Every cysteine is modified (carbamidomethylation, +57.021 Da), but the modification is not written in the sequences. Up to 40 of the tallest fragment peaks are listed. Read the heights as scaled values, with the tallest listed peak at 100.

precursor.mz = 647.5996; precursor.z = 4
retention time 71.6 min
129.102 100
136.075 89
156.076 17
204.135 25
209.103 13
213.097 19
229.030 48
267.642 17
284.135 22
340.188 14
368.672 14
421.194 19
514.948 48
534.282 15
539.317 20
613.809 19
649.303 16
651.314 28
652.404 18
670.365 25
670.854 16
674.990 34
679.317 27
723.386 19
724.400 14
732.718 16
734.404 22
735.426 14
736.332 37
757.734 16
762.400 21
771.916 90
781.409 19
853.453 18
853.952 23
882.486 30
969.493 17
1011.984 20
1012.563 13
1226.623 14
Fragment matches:
| m/z | ion |
|---|---|
| 136.075 | imm Y |
| 204.135 | y2 |
| 340.188 | int. PLE |
| 514.948 | y13^3 |
| 539.317 | b5 |
| 652.404 | b6 |
| 723.386 | y12^2 |
| 735.426 | b7-H2O |
| 757.734 | b19^3 |
| 771.916 | y13^2 |
| 853.453 | y14^2 |
| 853.952 | y14^2 M+1 |
| 882.486 | b8 |
Call: KAPLEITEYPCVEVRIDKEIKG
ID confidence: high, 90%
Modifications: only the fixed ones; Bonds covered: 7 of 21; Protein's organism: Homo sapiens; Precursor neutral mass: 2586.369 Da; Order not fixed by the main ion series: K1-E5, T7-E8, C11-E19, K21-G22

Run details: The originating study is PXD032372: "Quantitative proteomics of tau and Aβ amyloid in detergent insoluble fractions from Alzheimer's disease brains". Sample: Homo sapiens. Sample conditions: material: frontal cortex; clinical group: Alzheimer's disease. Protein cleavage by Lys-N. Mass spectrometer: Orbitrap Eclipse. Fragmentation method: HCD.